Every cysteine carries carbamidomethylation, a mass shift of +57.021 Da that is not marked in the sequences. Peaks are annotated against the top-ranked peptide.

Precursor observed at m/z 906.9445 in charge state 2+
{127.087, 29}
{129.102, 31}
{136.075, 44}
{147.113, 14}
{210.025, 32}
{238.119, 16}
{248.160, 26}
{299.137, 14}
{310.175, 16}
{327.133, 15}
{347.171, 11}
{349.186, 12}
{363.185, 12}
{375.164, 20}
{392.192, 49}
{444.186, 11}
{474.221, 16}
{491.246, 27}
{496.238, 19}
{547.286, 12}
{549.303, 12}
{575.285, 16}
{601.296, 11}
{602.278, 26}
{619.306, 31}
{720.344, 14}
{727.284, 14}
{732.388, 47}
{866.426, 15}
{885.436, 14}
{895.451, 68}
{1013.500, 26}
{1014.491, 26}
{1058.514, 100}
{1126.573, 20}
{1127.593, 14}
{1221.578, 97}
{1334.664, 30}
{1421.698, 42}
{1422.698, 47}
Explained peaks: {"147.113": "y1", "248.160": "y2", "363.185": "y3", "491.246": "y4", "619.306": "y5", "732.388": "y6", "895.451": "y7", "1058.514": "y8", "1221.578": "y9", "1334.664": "y10", "1421.698": "y11", "392.192": "b3", "129.102": "y1-H2O", "474.221": "y4-NH3", "601.296": "y5-H2O", "602.278": "y5-NH3", "375.164": "b3-NH3", "575.285": "b5-NH3", "299.137": "YY-CO internal", "327.133": "YY internal", "136.075": "imm Y", "1422.698": "y11 13C"}
Match: (carb)-YGKSLYYYIQQDTK
Reliability: 90%
Other candidates: YGK(carb)SLYYYIQQDTK, probability 5%
Localization is not certain.
Modifications: carbamylation on the N-terminus
Molecular formula: C84H121N19O26
Monoisotopic mass: 1811.8730 Da
Matched intensity: 71%
Bonds covered: 11 of 13

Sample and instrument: Source organism: Homo sapiens. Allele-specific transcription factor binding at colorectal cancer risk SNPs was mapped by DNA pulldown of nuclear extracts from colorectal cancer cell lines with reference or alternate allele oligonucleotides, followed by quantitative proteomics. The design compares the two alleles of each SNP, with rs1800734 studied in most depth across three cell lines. Recorded for this sample: strain: LoVo. Digestion enzyme: trypsin. The spectra were recorded with HCD fragmentation.